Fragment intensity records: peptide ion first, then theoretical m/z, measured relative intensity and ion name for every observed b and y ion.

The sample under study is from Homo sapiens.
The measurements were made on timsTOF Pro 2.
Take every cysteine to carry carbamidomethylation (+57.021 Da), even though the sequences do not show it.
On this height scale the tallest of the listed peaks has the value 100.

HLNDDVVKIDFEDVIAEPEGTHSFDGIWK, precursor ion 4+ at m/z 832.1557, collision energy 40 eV
251.150[12] b2;
252.152[6] y4++;
298.127[8] b5++;
333.192[42] y2;
347.661[10] b6++;
365.193[6] b3;
397.196[11] b7++;
446.276[8] y3;
461.243[7] b8++;
480.220[20] b4;
495.246[23] y8++;
503.298[39] y4;
517.785[26] b9++;
545.769[10] y9++;
574.280[22] y10++;
575.299[57] b10++;
595.247[37] b5;
618.325[4] y5;
638.801[11] y11++;
648.833[16] b11++;
687.328[100] y12++;
694.315[42] b6;
713.354[13] b12++;
751.849[14] y13++;
765.393[19] y6;
770.868[31] b13++;
787.368[14] y14++;
793.384[74] b7;
820.402[30] b14++;
843.910[29] y15++;
852.425[18] y7;
876.944[9] b15++;
893.444[3] y16++;
912.462[9] b16++;
921.479[22] b8;
950.957[3] y17++;
976.984[9] b17++;
989.484[16] y8;
1015.479[8] y18++;
1025.510[1] b18++;
1034.563[9] b9;
1089.013[10] y19++;
1090.031[8] b19++;
1090.532[7] y9;
1146.526[10] y20++;
1147.553[11] y10;
1149.590[8] b10;
1169.066[5] b21++;
1203.068[10] y21++;
1237.595[13] b22++;
1267.116[8] y22++;
1276.596[6] y11;
1296.658[3] b11;
1316.650[6] y23++;
1354.646[6] b24++;
1373.648[43] y12;
1425.701[1] b12;
1440.670[1] b26++;
1481.211[3] y26++;
1497.212[4] b27++;
1502.691[4] y13;
1540.728[3] b13;
1573.728[11] y14;
1594.775[3] y28++;
1639.796[2] b14;
1686.812[4] y15

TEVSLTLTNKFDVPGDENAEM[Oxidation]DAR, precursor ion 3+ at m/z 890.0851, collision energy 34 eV
530.282[37] b5;
610.746[100] y11++;
631.330[16] b6;
637.261[40] y5;
660.280[39] y12++;
724.885[84] b13++;
912.397[92] y16++;
951.384[40] y8;
962.921[94] y17++;
1019.463[40] y18++;
1069.987[77] y19++;
1123.432[40] y10;
1126.529[68] y20++;
1219.579[89] y22++;
1220.485[42] y11;
1319.553[63] y12;
1349.695[19] b12;
1448.763[44] b13

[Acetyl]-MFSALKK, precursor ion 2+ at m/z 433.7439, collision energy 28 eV
275.208[55] y2;
321.127[27] b2;
388.292[30] y3;
459.329[69] y4;
546.361[100] y5;
693.429[52] y6

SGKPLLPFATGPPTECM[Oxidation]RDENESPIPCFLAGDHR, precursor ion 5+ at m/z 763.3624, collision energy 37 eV
312.178[72] y2;
347.218[66] b7++;
370.208[35] b4;
420.753[36] b8++;
456.271[23] b9++;
483.293[38] b5;
484.226[38] y4;
488.227[23] y8++;
536.753[100] y9++;
555.263[50] y5;
596.377[24] b6;
641.822[49] y11++;
668.347[22] y6;
815.416[7] y7;
827.419[40] b16++;
840.498[19] b8;
871.402[19] y15++;
911.535[23] b9;
975.447[35] y8;
1012.583[14] b10;
1069.604[14] b11;
1072.499[41] y9;
1158.043[26] b21++;
1275.544[7] y21++

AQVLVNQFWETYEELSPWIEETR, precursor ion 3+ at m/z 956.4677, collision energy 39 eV
511.324[50] b5;
534.252[43] y4;
833.415[81] y6;
930.468[57] y7;
1017.500[100] y8;
1086.573[61] b9;
1259.627[59] y10;
1551.733[19] y12

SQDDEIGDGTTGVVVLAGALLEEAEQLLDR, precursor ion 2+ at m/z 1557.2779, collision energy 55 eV
403.230[100] y3;
773.415[26] y6;
860.327[91] b8;
1527.801[56] y14;
1640.885[28] y15

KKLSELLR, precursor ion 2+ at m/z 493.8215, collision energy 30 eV
370.281[22] b3;
401.287[14] y3;
530.330[15] y4;
586.356[30] b5;
617.362[100] y5;
730.446[71] y6;
858.541[34] y7

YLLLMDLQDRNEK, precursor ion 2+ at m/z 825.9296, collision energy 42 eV
277.155[56] b2;
390.239[100] b3;
503.323[80] b4;
546.299[91] y4;
634.363[81] b5;
661.326[58] y5;
749.390[21] b6;
789.385[39] y6;
902.469[61] y7;
1017.496[76] y8;
1148.536[52] y9;
1261.620[47] y10;
1261.661[67] b10;
1374.705[28] y11;
1375.704[10] b11;
1487.789[24] y12;
1504.746[57] b12

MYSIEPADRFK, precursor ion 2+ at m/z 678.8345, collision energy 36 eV
294.181[14] y2;
295.111[59] b2;
382.143[38] b3;
450.282[19] y3;
495.227[4] b4;
565.309[21] y4;
636.346[31] y5;
733.399[100] y6;
862.442[14] y7;
975.526[9] y8;
1062.558[19] y9;
1225.621[11] y10

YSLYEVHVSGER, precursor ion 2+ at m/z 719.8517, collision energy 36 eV
175.119[24] y1;
251.103[41] b2;
361.183[53] y3;
364.187[75] b3;
448.215[52] y4;
547.283[17] y5;
656.293[46] b5;
684.342[100] y6;
755.361[10] b6;
783.411[64] y7;
912.453[72] y8;
991.488[18] b8;
1075.517[28] y9;
1188.601[41] y10;
1275.633[32] y11